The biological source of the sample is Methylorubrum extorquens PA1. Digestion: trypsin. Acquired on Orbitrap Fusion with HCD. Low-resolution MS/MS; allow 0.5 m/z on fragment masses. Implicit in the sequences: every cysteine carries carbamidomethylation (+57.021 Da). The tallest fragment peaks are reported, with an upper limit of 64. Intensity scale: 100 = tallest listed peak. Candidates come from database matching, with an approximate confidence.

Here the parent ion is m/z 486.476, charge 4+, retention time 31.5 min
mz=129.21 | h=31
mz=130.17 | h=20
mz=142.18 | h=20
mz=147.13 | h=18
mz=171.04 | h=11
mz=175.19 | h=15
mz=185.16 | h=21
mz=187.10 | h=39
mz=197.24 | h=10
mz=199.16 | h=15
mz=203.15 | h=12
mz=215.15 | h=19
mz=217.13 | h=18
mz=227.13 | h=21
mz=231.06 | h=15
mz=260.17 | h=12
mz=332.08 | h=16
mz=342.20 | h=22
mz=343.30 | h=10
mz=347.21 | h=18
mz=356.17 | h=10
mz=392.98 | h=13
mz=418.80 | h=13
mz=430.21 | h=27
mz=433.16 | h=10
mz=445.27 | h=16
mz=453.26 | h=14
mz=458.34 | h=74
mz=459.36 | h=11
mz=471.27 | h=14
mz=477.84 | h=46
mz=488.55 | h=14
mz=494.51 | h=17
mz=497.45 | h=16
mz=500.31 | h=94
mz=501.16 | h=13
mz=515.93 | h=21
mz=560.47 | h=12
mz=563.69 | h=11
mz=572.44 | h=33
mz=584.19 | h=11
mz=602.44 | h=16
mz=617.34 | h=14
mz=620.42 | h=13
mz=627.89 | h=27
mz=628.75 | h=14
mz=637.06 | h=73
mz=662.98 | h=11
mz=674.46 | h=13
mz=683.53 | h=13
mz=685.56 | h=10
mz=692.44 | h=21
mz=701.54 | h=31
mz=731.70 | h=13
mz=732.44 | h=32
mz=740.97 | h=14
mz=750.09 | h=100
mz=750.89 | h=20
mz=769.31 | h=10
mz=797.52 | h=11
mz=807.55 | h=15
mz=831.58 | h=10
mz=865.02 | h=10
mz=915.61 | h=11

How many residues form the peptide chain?
The peptide is 16 residues long.

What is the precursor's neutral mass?
Multiplying (m/z − 1.00728) by 4 gives a neutral mass of 1941.875 Da.

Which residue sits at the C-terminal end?
Residue: lysine (K).

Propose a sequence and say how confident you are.
1) LTDDPEEIDCRHDSIK [0.99]

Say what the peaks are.
147.13 (y1 +K), 260.17 (y2 +I), 347.21 (y3 +S), 458.34 (y7++), 515.93 (y8++ +D), 572.44 (y9++ +I), 637.06 (y10++ +E), 701.54 (y11++ +E), 750.09 (y12++ +P), 500.31 (y12+++), 807.55 (y13++ +D), 865.02 (y14++ +D), 215.15 (b2 +LT), 129.21 (y1-H2O), 732.44 (b12-H2O++), 187.10 (a2), 445.27 (b4 or y4-NH3), 915.61 (y15++ or y7)